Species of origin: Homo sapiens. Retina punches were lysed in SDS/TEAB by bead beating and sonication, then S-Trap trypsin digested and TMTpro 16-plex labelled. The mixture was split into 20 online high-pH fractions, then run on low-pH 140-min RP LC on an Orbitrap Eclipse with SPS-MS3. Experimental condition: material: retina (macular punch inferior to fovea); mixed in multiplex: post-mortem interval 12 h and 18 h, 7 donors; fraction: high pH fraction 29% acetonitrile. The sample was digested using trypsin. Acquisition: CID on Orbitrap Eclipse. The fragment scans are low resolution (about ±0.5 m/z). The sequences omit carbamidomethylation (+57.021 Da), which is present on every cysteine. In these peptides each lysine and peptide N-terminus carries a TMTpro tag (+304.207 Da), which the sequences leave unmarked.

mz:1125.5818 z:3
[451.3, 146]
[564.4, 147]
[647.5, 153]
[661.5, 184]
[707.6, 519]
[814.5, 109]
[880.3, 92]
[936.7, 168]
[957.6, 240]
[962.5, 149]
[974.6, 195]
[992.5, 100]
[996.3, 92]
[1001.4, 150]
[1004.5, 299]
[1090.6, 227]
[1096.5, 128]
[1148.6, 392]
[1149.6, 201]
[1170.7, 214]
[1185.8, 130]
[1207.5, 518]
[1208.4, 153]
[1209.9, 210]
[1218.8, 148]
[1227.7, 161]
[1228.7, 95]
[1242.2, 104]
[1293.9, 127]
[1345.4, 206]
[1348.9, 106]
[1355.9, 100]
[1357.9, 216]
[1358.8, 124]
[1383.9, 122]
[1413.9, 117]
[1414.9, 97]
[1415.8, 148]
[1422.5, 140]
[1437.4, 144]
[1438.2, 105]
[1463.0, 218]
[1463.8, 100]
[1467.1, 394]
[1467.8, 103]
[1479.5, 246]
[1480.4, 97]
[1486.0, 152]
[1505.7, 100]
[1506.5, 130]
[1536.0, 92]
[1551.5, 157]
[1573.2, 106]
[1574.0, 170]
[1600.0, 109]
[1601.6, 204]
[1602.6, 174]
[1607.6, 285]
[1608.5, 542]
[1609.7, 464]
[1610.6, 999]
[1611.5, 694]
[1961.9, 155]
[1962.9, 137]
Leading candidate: LNFN[Ammonia-loss]GEGEPEELMVDNWRPAQPLK
ID confidence: 55%
Other contenders: LN[Ammonia-loss]FNGEGEPEELMVDNWRPAQPLK, 15%
The peaks do not settle the modification site.
Neutral mass: 3373.724 Da
Interpreted peaks (top candidate):
[451.3, 146] [y1]
[564.4, 147] [y2]
[647.5, 153] [unassigned]
[661.5, 184] [y3]
[707.6, 519] [y9++]
[814.5, 109] [y11++]
[880.3, 92] [y12++]
[936.7, 168] [y13++]
[957.6, 240] [y6]
[962.5, 149] [b6]
[974.6, 195] [unassigned]
[992.5, 100] [unassigned]
[996.3, 92] [unassigned]
[1001.4, 150] [y14++ or b7-H2O]
[1004.5, 299] [unassigned]
[1090.6, 227] [unassigned]
[1096.5, 128] [unassigned]
[1148.6, 392] [b8]
[1149.6, 201] [b8 isotope]
[1170.7, 214] [unassigned]
[1185.8, 130] [unassigned]
[1207.5, 518] [y18++]
[1208.4, 153] [unassigned]
[1209.9, 210] [b18++]
[1218.8, 148] [unassigned]
[1227.7, 161] [b9-H2O]
[1228.7, 95] [b9-H2O isotope]
[1242.2, 104] [unassigned]
[1293.9, 127] [b20++]
[1345.4, 206] [unassigned]
[1348.9, 106] [y21++ or b21-H2O++]
[1355.9, 100] [unassigned]
[1357.9, 216] [b21++]
[1358.8, 124] [unassigned]
[1383.9, 122] [unassigned]
[1413.9, 117] [y9]
[1414.9, 97] [y9 isotope]
[1415.8, 148] [unassigned]
[1422.5, 140] [y22++]
[1437.4, 144] [unassigned]
[1438.2, 105] [unassigned]
[1463.0, 218] [b23++]
[1463.8, 100] [unassigned]
[1467.1, 394] [unassigned]
[1467.8, 103] [unassigned]
[1479.5, 246] [y23++]
[1480.4, 97] [unassigned]
[1486.0, 152] [unassigned]
[1505.7, 100] [unassigned]
[1506.5, 130] [unassigned]
[1536.0, 92] [unassigned]
[1551.5, 157] [unassigned]
[1573.2, 106] [unassigned]
[1574.0, 170] [unassigned]
[1600.0, 109] [unassigned]
[1601.6, 204] [unassigned]
[1602.6, 174] [unassigned]
[1607.6, 285] [unassigned]
[1608.5, 542] [unassigned]
[1609.7, 464] [unassigned]
[1610.6, 999] [unassigned]
[1611.5, 694] [unassigned]
[1961.9, 155] [b15]
[1962.9, 137] [b15 isotope]